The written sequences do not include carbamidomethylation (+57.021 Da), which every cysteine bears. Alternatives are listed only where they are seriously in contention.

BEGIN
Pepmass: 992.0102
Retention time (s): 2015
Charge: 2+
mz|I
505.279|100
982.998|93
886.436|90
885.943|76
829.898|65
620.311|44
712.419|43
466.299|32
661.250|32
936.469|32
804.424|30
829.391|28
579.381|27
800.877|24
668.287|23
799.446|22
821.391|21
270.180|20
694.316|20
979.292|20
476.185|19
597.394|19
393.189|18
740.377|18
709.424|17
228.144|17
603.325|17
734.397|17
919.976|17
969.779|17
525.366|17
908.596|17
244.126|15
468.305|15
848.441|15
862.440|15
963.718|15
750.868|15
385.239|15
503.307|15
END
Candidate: IVIGTIDSQDHAIDMINK
How sure: 99%
Formula: C85H143N23O29S
Monoisotopic mass: 1982.0143 Da
Error: -4.2 ppm
Intensity explained: 49%
Bond coverage: 9 of 17
Neutral mass: 1982.006 Da
Peak assignments: 505.279 = y4; 982.998 = prec-H2O++; 885.943 = y16++; 620.311 = y5; 712.419 = b7; 466.299 = b5-H2O; 804.424 = y7; 829.391 = y15++; 579.381 = b6-H2O; 800.877 = y14++; 799.446 = b8; 270.180 = int(VIG); 597.394 = b6; 244.126 = y2-NH3

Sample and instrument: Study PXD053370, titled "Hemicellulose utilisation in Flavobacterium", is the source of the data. Sample from Flavobacterium sp. F52. Sample conditions: strain: DSM2064 (UW101); material: whole cells; medium: minimal A medium with glucose. The protease here was trypsin. Recorded on Orbitrap Fusion.